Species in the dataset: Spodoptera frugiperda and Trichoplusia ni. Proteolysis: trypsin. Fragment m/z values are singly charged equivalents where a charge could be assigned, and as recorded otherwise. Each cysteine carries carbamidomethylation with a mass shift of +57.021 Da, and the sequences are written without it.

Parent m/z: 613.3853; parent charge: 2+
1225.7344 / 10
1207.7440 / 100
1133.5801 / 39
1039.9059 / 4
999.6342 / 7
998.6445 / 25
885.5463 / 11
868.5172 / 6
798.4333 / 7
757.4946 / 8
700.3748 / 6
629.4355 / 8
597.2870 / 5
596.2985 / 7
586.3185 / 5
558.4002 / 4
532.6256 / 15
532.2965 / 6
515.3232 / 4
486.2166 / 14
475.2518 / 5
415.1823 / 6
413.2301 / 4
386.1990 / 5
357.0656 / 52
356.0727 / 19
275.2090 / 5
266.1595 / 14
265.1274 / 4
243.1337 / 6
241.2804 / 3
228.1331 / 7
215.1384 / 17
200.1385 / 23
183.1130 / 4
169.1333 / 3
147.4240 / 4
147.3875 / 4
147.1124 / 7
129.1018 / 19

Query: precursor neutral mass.
Applying (m/z − 1.00728) × 2 yields 1224.756 Da.

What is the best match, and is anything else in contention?
QVIQQAGLLKK
Probability correct: 99%

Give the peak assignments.
y_1-H2O+ 129.1018 | y_1+ 147.1124 | a_2+ 200.1385 | b_2+ 228.1331 | y_2+ 275.2090 | y_5+ 558.4002 | y_6+ 629.4355 | y_7+ 757.4946 | y_8-NH3+ 868.5172 | y_8+ 885.5463 | y_9+ 998.6445